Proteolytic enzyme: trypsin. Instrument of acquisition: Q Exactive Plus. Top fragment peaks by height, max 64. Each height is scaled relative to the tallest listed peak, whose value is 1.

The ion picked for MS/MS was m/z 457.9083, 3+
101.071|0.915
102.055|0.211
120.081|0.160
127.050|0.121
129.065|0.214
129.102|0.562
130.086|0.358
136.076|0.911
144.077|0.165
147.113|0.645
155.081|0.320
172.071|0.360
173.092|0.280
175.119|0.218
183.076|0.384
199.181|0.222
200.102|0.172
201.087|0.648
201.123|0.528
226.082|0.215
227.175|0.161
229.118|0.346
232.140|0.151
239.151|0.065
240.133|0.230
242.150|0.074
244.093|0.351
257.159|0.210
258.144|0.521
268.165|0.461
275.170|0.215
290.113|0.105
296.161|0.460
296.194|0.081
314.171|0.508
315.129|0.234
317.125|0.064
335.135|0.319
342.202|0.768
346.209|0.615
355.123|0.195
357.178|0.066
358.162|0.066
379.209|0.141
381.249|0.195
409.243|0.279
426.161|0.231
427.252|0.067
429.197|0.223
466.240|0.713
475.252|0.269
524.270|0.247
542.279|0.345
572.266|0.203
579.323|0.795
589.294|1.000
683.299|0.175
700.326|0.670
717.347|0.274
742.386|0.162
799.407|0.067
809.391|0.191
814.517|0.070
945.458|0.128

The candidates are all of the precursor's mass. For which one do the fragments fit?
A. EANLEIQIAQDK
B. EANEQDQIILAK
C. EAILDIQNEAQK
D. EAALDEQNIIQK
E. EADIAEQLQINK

C: EAILDIQNEAQK.

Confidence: 0.99
Peak assignments: 101.071 Q immonium, 102.055 a1, 129.102 y1-H2O, 130.086 y1-NH3, 147.113 y1, 173.092 a2, 183.076 b2-H2O, 199.181 int(IL-CO), 200.102 int(AQ), 201.087 b2, 201.123 int(LD-CO), 226.082 int(NE-H2O), 227.175 int(IL), 229.118 int(LD), 242.150 int(IQ), 244.093 int(NE), 257.159 y2-H2O, 258.144 y2-NH3, 275.170 y2, 296.161 b3-H2O, 314.171 b3, 315.129 int(NEA), 342.202 int(ILD), 346.209 y3, 357.178 int(DIQ), 409.243 b4-H2O, 427.252 b4, 475.252 y4, 524.270 b5-H2O, 542.279 b5, 572.266 y5-NH3, 589.294 y5, 700.326 y6-NH3, 717.347 y6, 945.458 y8
Another precursor seems to contribute: NGYLSFGR/2 at m/z 457.23, with 172.071 b2, 175.119 y1, 232.140 y2, 335.135 b3, 379.209 y3, 466.240 y4, 579.323 y5, 742.386 y6, 799.407 y7